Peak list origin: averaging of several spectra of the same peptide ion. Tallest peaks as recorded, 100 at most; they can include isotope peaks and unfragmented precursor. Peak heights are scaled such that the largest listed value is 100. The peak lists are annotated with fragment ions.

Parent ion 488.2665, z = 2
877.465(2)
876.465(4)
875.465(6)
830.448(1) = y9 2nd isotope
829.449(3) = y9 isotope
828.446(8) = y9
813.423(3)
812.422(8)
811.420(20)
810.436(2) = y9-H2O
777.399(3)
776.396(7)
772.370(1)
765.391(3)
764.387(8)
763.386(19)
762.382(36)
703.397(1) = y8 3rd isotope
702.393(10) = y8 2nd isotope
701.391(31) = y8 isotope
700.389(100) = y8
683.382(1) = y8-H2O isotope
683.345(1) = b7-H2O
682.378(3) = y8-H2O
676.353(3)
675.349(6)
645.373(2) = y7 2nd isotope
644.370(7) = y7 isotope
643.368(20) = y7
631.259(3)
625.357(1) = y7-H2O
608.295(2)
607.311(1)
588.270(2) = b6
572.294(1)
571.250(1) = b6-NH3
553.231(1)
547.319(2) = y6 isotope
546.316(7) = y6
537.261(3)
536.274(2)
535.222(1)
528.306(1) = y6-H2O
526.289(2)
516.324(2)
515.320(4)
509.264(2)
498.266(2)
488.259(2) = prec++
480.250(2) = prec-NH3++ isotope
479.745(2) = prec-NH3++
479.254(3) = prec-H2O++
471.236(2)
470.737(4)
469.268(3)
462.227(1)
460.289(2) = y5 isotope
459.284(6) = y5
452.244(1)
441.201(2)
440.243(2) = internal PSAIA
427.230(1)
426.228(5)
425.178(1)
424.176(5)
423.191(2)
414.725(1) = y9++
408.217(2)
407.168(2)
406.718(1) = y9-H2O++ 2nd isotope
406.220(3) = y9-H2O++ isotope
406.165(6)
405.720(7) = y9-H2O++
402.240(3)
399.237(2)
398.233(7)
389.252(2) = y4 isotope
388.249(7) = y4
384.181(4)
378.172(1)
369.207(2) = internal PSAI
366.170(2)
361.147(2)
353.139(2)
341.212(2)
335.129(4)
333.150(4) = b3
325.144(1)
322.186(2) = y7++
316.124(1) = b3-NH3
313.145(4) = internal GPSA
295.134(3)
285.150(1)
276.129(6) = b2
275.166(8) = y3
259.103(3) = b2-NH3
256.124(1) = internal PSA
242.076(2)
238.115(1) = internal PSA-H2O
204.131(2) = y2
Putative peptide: FQGPSAIAGK
ID confidence: 0.99
Modified residues: none | Intensity explained: 55%

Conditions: Species of origin: Zea mays. Peptides were fragmented with CID.